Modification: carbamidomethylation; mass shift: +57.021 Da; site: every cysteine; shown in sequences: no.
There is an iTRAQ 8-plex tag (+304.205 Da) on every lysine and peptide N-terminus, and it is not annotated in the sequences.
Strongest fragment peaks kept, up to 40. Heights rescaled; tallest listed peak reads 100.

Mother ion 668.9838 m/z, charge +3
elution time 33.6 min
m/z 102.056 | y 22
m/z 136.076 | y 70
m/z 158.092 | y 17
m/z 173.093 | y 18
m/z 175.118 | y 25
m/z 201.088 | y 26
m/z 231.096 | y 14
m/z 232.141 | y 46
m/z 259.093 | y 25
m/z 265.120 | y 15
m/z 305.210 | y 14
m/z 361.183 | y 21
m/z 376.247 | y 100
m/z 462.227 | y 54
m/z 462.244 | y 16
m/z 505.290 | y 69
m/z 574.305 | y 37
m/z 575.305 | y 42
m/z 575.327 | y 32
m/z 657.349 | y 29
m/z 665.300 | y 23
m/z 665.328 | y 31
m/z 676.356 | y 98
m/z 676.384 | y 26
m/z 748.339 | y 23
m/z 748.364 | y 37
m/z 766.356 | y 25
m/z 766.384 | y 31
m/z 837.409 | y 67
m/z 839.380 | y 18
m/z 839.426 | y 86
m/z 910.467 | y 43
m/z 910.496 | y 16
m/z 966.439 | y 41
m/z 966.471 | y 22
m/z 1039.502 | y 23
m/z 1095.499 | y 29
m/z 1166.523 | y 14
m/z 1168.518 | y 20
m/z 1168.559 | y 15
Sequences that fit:
  AECTAEEAYTLTEGR 99%
Modifications: only the fixed ones | Theoretical neutral mass: 2003.9413 Da | Bond coverage: 14 of 14 | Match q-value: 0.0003 | Neutral mass: 2003.930 Da | Residues the ladder does not order: none
Fragment annotation:
* 376.247 = b1
* 676.356 = y6
* 839.426 = y7
* 136.076 = immonium Y
* 505.290 = b2
* 837.409 = b5
* 462.227 = y4
* 232.141 = y2
* 910.467 = y8
* 575.305 = y5
* 966.439 = b6
* 748.364 = b4-H2O
* 665.328 = b3
* 766.384 = b4
* 1095.499 = b7
* 201.088 = internal AE
* 259.093 = internal EE
* 175.118 = y1
* 1039.502 = y9
* 102.056 = immonium E
* 361.183 = y3
* 173.093 = internal TA
* 158.092 = y1-NH3
* 265.120 = internal YT
* 1168.559 = y10
* 231.096 = internal TE
* 305.210 = intact tag
* 1166.523 = b8

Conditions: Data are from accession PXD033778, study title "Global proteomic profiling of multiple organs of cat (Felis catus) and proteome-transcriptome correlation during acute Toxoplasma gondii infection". Sample source (organism): Felis catus. The sample: time: 7 days post-infection. Proteins were cut into peptides with trypsin. Instrument of acquisition: TripleTOF 5600.